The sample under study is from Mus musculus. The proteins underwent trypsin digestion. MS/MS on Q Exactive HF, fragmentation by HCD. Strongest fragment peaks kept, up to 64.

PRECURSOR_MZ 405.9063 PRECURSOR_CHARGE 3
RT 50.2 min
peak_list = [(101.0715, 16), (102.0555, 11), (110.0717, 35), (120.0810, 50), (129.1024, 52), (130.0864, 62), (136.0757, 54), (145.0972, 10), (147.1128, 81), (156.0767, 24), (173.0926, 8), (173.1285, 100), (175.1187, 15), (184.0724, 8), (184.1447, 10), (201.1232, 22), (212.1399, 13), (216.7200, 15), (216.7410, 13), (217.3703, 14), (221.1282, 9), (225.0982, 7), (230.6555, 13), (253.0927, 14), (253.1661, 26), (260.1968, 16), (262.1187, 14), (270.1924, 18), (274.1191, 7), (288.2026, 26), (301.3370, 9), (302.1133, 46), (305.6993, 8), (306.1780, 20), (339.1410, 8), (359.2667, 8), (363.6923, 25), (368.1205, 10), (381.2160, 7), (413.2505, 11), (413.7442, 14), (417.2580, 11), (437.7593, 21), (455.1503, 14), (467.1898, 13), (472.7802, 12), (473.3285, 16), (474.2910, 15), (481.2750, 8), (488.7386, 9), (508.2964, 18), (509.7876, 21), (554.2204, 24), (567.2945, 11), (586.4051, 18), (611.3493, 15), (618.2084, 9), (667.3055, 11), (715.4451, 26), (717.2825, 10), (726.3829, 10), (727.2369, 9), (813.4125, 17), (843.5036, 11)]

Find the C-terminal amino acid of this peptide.
Lysine, i.e. K.

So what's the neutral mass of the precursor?
Multiplying (m/z − 1.00728) by 3 gives a neutral mass of 1214.697 Da.

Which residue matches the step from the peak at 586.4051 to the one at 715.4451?
Peak-to-peak difference 129.0400; matches glutamate (E), residue mass 129.0426.

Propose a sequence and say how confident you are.
SLATQELGRLK (99%)

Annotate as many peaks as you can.
101.0715	immonium Q
102.0555	immonium E
129.1024	y1-18
130.0864	y1-17
147.1128	y1
173.1285	a2
201.1232	b2
260.1968	y2
413.2505	y7-18^2
413.7442	y7-17^2
472.7802	y8^2
508.2964	y9^2
586.4051	y5
715.4451	y6
843.5036	y7

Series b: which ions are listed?
b2.